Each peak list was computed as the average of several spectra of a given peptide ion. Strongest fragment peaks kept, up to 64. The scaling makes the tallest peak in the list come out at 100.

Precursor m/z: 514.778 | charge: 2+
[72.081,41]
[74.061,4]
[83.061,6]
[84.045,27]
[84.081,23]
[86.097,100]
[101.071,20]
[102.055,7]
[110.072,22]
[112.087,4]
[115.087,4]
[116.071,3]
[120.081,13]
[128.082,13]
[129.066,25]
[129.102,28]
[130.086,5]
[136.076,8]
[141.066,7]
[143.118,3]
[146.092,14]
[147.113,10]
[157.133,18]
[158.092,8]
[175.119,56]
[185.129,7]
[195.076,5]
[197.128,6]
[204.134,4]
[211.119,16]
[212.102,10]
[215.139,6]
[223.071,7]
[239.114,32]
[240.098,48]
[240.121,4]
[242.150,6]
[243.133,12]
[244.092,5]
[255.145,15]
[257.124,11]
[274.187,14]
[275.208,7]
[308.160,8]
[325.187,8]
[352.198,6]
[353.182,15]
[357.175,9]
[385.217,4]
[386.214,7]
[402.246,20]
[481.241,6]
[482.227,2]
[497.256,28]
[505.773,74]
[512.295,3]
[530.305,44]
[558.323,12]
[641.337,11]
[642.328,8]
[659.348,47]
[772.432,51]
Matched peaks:
ion	m/z
y1	175.119
y2	274.187
y3	402.246
y4	530.305
y5	659.348
y6	772.432
b2	257.124
y1-NH3	158.092
y3-NH3	385.217
y4-H2O	512.295
y5-H2O	641.337
b2-H2O	239.114
b2-NH3	240.098
b3-H2O	352.198
b3-NH3	353.182
b4-H2O	481.241
b4-NH3	482.227
a1	101.071
precursor-H2O^2+	505.773
int LE-CO	215.139
int QL	242.150
int LE	243.133
imm V	72.081
imm E-H2O	84.045
imm L/I	86.097
imm E	102.055
imm R-NH3	112.087
b2-H2O 13C	240.121
Possible identities:
#1 QQLEQQVR	secure, 99%
Modified residues: none
Bond coverage: 6 of 7
From protein: Type I restriction enzyme EcoKI endonuclease subunit (hsdR, P08956)
Organism: Escherichia coli
Residues the ladder does not order: none

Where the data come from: Organism of origin: Escherichia coli. The experiment used HCD for fragmentation.